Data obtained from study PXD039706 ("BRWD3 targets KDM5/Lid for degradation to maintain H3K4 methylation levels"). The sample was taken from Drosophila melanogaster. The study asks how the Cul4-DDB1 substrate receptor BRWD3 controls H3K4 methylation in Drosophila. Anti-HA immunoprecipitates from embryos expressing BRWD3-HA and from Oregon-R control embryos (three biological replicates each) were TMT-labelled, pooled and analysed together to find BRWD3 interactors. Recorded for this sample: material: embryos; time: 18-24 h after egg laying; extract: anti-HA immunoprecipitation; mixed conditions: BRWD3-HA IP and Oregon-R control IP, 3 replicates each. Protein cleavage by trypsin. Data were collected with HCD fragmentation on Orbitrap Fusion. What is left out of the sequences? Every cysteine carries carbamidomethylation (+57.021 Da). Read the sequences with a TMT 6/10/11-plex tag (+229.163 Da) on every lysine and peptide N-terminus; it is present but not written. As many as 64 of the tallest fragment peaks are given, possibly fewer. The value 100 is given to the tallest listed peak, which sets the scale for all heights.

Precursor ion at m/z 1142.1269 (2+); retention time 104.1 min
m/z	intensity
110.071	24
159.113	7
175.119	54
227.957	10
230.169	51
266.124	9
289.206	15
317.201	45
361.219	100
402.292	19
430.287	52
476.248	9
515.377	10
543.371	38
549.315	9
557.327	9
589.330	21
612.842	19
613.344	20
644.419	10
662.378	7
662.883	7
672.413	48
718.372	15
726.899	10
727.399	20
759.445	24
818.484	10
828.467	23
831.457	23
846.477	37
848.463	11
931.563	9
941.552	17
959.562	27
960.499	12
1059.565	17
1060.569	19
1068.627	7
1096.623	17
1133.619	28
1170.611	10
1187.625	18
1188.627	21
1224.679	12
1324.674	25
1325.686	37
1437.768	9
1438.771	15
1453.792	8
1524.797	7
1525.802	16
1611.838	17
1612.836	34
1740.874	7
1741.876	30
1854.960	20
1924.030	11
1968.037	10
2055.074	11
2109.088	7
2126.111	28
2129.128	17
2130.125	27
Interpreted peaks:
y1 175.119
y3 361.219
y4 476.248
y5 589.330
y6 718.372
y7 831.457
y8 960.499
y9 1059.565
y10 1187.625
y11 1324.674
y12 1437.768
y13 1524.797
y14 1611.838
y15 1740.874
b1 317.201
b2 430.287
b3 543.371
b4 672.413
b5 759.445
b6 846.477
b7 959.562
b8 1096.623
b9 1224.679
b9++ 612.842
b10++ 662.378
b11++ 726.899
b6-H2O 828.467
b7-H2O 941.552
a1 289.206
a2 402.292
a3 515.377
a4 644.419
a6 818.484
a7 931.563
a8 1068.627
p-NH3++ 1133.619
HQ internal 266.124
imm H 110.071
whole tag 230.169
b9++ isotope 613.344
b10++ isotope 662.883
y9 isotope 1060.569
y10 isotope 1188.627
y11 isotope 1325.686
y12 isotope 1438.771
Call: SLLESSLHQVEIELDSVR (firm, 99%)
Mods: only the fixed ones
Formula: C96[13C]4H168N25[15N]O34
Theoretical neutral mass: 2282.2321 Da
Precursor error: +3.1 ppm
Intensity explained: 78%
Organism: Drosophila melanogaster
Order taken from the database: S16-V17